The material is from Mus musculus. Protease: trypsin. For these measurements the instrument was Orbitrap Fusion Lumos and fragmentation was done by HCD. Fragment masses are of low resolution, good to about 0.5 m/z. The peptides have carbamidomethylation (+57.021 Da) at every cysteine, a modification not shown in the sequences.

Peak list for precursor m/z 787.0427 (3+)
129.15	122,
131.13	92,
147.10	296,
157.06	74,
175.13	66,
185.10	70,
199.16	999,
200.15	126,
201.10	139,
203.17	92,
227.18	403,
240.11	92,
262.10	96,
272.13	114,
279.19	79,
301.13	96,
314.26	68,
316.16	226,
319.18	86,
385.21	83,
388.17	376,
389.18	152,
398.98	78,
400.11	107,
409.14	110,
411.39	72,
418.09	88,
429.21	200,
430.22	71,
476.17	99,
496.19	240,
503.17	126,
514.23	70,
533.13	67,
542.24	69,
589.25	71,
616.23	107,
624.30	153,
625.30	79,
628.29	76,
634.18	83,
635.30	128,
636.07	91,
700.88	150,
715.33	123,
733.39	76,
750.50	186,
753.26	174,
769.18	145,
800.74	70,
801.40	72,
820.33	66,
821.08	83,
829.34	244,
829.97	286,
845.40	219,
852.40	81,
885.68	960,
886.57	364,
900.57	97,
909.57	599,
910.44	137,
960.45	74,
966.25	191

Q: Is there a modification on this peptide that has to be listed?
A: No, none to report.

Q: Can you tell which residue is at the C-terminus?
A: K, lysine.

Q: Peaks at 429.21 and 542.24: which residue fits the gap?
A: Spacing 113.03 -> leucine or isoleucine (L/I), residue mass 113.08.

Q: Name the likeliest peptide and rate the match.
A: LLSDLCGTVMSTNDVEKSFDK, very high, 99%

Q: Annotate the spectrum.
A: 147.10: y1, 262.10: y2, 409.14: y3, 496.19: y4, 624.30: y5, 753.26: y6, 852.40: y7, 635.30: y11++, 700.88: y12++, 750.50: y13++, 800.74: y14++, 829.34: y15++, 909.57: y16++, 966.25: y17++, 227.18: b2, 314.26: b3, 429.21: b4, 542.24: b5, 589.25: b11++, 820.33: y15-H2O++, 900.57: y16-H2O++, 199.16: a2, 430.22: b4 isotope, 625.30: y5 isotope

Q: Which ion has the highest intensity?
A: m/z 199.16 is due to a2, that is, the first 2 residues (LL), charge 1+, minus CO.

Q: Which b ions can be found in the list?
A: b2, b3, b4, b5 and b11.

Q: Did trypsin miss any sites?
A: Cleavage did not occur after K17; the total is 1.

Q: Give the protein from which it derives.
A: Programmed cell death protein 4 (Pdcd4, Q61823), residues 222 to 242.